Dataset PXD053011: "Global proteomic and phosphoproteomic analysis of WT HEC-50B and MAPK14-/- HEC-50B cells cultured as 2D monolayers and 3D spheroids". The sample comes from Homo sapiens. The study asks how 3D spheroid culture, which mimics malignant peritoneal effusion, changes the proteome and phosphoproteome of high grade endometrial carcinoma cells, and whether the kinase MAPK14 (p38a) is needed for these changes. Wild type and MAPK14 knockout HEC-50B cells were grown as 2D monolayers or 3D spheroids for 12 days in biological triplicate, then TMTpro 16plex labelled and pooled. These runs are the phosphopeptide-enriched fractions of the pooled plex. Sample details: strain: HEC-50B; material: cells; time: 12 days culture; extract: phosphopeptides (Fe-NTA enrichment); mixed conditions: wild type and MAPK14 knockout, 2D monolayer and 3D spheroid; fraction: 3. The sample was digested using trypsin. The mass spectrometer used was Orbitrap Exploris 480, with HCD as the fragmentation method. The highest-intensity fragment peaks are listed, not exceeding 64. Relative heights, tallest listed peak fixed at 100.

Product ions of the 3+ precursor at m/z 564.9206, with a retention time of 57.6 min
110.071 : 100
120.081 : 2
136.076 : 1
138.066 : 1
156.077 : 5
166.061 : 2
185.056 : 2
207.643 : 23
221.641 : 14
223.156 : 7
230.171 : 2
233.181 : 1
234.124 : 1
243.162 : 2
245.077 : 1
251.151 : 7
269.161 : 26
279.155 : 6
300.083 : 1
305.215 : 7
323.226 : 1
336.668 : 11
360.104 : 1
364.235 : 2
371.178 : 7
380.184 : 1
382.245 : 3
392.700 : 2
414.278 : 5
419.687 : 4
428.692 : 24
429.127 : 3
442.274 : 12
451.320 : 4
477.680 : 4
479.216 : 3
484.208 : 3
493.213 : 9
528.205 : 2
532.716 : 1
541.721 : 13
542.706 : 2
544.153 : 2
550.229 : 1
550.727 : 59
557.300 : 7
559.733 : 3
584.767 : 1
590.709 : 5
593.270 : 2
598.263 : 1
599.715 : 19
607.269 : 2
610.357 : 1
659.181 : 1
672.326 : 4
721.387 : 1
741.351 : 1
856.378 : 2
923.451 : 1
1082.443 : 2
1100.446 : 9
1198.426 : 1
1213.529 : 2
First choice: [TMTpro]-HDDS[Phospho]DEDLLHI
Certainty: 99%
PTMs: a TMTpro tag on the N-terminus and phosphorylation on S4
Molecular formula: C62[13C]7H107N16[15N]2O29P
Calculated mass: 1691.7365 Da
Mass error: +2.1 ppm
Explained intensity: 78%
Bonds covered: 8 of 10
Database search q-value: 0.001
Species: Homo sapiens
Neutral mass: 1691.740 Da
Ion assignments:
110.071 : 100 immonium H
120.081 : 2 ?
136.076 : 1 ?
138.066 : 1 ?
156.077 : 5 ?
166.061 : 2 ?
185.056 : 2 ?
207.643 : 23 ?
221.641 : 14 b1^2
223.156 : 7 ?
230.171 : 2 ?
233.181 : 1 ?
234.124 : 1 ?
243.162 : 2 ?
245.077 : 1 int. DE
251.151 : 7 y2-H2O
269.161 : 26 y2
279.155 : 6 b2^2
300.083 : 1 ?
305.215 : 7 intact tag
323.226 : 1 ?
336.668 : 11 b3^2
360.104 : 1 int. DED
364.235 : 2 y3-H2O
371.178 : 7 b4-H3PO4^2
380.184 : 1 ?
382.245 : 3 y3
392.700 : 2 ?
414.278 : 5 a1
419.687 : 4 ?
428.692 : 24 b5-H3PO4^2
429.127 : 3 ?
442.274 : 12 b1
451.320 : 4 ?
477.680 : 4 b5^2
479.216 : 3 ?
484.208 : 3 ?
493.213 : 9 b6-H3PO4^2
528.205 : 2 ?
532.716 : 1 ?
541.721 : 13 ?
542.706 : 2 ?
544.153 : 2 ?
550.229 : 1 ?
550.727 : 59 b7-H3PO4^2
557.300 : 7 b2
559.733 : 3 ?
584.767 : 1 ?
590.709 : 5 b7-H2O^2
593.270 : 2 ?
598.263 : 1 ?
599.715 : 19 b7^2
607.269 : 2 b8-H3PO4^2
610.357 : 1 y5
659.181 : 1 ?
672.326 : 4 b3
721.387 : 1 y6-H2O
741.351 : 1 b4-H3PO4
856.378 : 2 b5-H3PO4
923.451 : 1 y8-H3PO4
1082.443 : 2 ?
1100.446 : 9 b7-H3PO4
1198.426 : 1 b7
1213.529 : 2 b8-H3PO4